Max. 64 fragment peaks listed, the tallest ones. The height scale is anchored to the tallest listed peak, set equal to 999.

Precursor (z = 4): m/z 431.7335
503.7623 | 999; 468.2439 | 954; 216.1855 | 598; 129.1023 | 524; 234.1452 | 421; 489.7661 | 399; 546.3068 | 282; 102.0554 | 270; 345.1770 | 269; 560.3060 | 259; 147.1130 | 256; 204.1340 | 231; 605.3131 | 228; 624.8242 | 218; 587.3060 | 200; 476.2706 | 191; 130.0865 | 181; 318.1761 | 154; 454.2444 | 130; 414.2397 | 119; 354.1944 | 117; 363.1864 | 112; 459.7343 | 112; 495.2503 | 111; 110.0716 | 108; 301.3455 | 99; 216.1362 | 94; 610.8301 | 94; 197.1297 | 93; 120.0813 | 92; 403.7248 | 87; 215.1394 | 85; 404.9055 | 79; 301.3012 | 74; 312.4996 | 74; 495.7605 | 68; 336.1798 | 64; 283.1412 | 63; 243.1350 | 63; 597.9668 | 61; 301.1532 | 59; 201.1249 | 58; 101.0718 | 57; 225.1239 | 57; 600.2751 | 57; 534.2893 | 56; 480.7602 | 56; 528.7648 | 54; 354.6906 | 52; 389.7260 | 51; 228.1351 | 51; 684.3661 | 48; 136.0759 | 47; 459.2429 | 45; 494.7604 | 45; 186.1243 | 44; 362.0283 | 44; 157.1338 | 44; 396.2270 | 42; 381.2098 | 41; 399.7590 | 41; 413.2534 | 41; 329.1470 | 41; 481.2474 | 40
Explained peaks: 147.1130 = y(1), 234.1452 = y(2), 363.1864 = y(3), 476.2706 = y(4), 605.3131 = y(5), 459.7343 = y(8)^2, 354.1944 = b(5)^2, 403.7248 = b(6)^2, 468.2439 = b(7)^2, 312.4996 = b(7)^3, 503.7623 = b(8)^2, 336.1798 = b(8)^3, 560.3060 = b(9)^2, 624.8242 = b(10)^2, 129.1023 = y(1)-H2O, 130.0865 = y(1)-NH3, 216.1362 = y(2)-H2O, 345.1770 = y(3)-H2O, 459.2429 = y(4)-NH3, 587.3060 = y(5)-H2O, 494.7604 = b(8)-H2O^2, 495.2503 = b(8)-NH3^2, 102.0554 = a(1), 215.1394 = int. IE-CO, 225.1239 = int. IE-H2O, 243.1350 = int. IE, 101.0718 = imm Q, 110.0716 = imm H
Best hit: ERRQHVEAIELESK
Confidence: secure, 99%
Modifications: none; Theoretical neutral mass: 1722.9013 Da; Precursor mass error: +2.1 ppm; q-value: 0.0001; Protein: Kinectin (Ktn1, Q61595); Position in protein: 1036-1049; Precursor neutral mass: 1722.905 Da; Residues whose order the peaks leave open: E1-H5

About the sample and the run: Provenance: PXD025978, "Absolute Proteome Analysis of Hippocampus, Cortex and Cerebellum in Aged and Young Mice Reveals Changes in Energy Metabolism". Organism: Mus musculus. Experimental condition: strain: C57BL/10J; extract: SDS lysate, MED FASP LysC and trypsin digest. Proteolysis: trypsin. Spectra from Q Exactive HF, fragmentation method HCD.